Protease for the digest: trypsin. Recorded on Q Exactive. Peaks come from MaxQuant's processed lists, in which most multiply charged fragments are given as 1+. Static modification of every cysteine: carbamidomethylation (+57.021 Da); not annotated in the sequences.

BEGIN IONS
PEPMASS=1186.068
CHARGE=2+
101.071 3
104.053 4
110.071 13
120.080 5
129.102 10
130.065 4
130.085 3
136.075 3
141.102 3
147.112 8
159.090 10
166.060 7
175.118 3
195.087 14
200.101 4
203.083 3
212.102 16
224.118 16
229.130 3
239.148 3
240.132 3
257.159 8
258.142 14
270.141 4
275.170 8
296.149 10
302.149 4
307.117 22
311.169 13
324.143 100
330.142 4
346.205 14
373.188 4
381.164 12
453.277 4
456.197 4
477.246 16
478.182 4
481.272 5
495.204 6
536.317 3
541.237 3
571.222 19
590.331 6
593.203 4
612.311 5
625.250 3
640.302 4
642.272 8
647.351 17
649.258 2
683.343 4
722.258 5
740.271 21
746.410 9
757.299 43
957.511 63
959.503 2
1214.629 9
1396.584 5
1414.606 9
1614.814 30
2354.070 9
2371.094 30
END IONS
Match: WHGNFDPATMGTVPNVGLMAQK
Confidence in the match: 99%
Modified residues: none; Calculated mass: 2370.1249 Da; Matched intensity: 77%; Backbone bonds with an ion: 14 of 21; Precursor neutral mass: 2370.121 Da; Stretches of unproven order: W1-H2, P7-M10, G11-V13, P14-N15
Assignments: Imm-Q = 101.071 | Imm-M = 104.053 | Imm-H = 110.071 | Imm-F = 120.080 | y1-H2O = 129.102 | y1-NH3 = 130.085 | y1 = 147.112 | Imm-W = 159.090 | internal HG = 195.087 | internal AQ = 200.101 | internal MA = 203.083 | internal PN = 212.102 | y2-H2O = 257.159 | y2-NH3 = 258.142 | internal PAT = 270.141 | y2 = 275.170 | a2 = 296.149 | internal GLM = 302.149 | internal VPN = 311.169 | b2 = 324.143 | y3 = 346.205 | internal GLMA = 373.188 | b3 = 381.164 | internal HGNF = 456.197 | y4 = 477.246 | b4-NH3 = 478.182 | internal PNVGL = 481.272 | b4 = 495.204 | y5 = 590.331 | internal PNVGLM = 612.311 | b5-NH3 = 625.250 | b5 = 642.272 | y6 = 647.351 | b6-NH3 = 740.271 | y7 = 746.410 | b6 = 757.299 | y9 = 957.511 | y12 = 1214.629 | b13-H2O = 1396.584 | b13 = 1414.606 | y16 = 1614.814